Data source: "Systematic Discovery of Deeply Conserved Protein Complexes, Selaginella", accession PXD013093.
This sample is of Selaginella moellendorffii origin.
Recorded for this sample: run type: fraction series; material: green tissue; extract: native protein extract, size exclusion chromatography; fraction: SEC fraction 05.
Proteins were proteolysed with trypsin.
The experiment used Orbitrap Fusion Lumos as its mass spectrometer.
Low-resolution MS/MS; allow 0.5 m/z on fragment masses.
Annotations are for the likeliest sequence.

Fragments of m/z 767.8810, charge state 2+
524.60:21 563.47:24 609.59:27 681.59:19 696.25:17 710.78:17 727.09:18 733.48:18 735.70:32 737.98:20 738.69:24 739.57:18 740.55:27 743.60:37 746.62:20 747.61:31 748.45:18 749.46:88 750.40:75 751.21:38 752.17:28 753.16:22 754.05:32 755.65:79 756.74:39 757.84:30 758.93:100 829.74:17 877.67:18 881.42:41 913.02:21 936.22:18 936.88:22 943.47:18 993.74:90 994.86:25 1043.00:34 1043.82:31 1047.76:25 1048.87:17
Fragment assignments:
m/z 993.74: y10
m/z 758.93: prec-H2O++
m/z 994.86: y10 isotope
Call: EVEAIGGNIM[Oxidation]ASATR (low)
Measured neutral mass: 1533.747 Da